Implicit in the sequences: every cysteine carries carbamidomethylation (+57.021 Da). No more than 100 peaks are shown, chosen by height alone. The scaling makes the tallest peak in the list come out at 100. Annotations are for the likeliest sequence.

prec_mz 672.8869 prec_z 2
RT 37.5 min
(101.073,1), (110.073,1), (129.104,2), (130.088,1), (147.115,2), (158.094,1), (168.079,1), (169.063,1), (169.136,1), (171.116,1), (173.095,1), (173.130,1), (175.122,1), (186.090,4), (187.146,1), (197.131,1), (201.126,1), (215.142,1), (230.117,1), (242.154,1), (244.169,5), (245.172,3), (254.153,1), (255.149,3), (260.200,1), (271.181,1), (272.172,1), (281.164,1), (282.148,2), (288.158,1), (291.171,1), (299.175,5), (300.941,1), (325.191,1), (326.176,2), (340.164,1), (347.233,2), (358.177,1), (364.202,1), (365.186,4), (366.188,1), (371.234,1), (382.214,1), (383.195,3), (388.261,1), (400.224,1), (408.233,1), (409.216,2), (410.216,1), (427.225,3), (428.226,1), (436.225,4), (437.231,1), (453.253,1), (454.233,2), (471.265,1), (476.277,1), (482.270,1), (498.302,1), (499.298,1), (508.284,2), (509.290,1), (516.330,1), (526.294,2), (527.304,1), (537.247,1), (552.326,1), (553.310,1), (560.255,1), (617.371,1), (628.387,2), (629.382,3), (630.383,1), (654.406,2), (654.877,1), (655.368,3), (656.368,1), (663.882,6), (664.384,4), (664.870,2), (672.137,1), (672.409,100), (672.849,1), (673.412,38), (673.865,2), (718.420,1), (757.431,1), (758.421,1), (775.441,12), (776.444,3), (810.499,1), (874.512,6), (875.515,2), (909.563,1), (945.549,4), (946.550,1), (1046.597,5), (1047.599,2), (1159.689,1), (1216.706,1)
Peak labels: a1 (101.073) | y1-H2O (129.104) | y1-NH3 (130.088) | y1 (147.115) | a2 (158.094) | b2-H2O (168.079) | b2-NH3 (169.063) | int GL (171.116) | int TA (173.095) | b2 (186.090) | int LT-CO (187.146) | int LT-H2O (197.131) | int LT (215.142) | int TQ (230.117) | int QL (242.154) | y2 (260.200) | a3 (271.181) | b3-H2O (281.164) | b3-NH3 (282.148) | b3 (299.175) | int TQQ-H2O (340.164) | int TQQ (358.177) | y3-NH3 (371.234) | b4-H2O (382.214) | b4-NH3 (383.195) | y3 (388.261) | b4 (400.224) | b5-H2O (453.253) | b5-NH3 (454.233) | b5 (471.265) | y4-NH3 (499.298) | b6-H2O (552.326) | b6-NH3 (553.310) | y5 (617.371) | precursor-H2O^2 (663.882) | precursor-H2O^2+i (664.384) | y6 (718.420) | y7-H2O (757.431) | y7-NH3 (758.421) | y7 (775.441) | y7+i (776.444) | y8 (874.512) | y8+i (875.515) | y9 (945.549) | y9+i (946.550) | y10 (1046.597) | y10+i (1047.599) | y11 (1159.689) | y12 (1216.706)
Assignment: QGLTAVGTTQQLK
Certainty: almost certain
Other candidates: nothing close
Formula: C57H101N17O20
Calculated monoisotopic mass: 1343.7409 Da
Precursor mass error: +13.6 ppm
Bonds covered: 11 of 12
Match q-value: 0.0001
Source protein: 3-dehydroquinate synthase (aroB, A0A7Z8D056)
Location: 280-292
Species: Carnobacterium divergens

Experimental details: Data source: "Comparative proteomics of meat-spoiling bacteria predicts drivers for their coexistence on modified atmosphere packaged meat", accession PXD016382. Protein digestion was performed with trypsin. MS2 spectra: HCD, acquired on Q Exactive HF-X.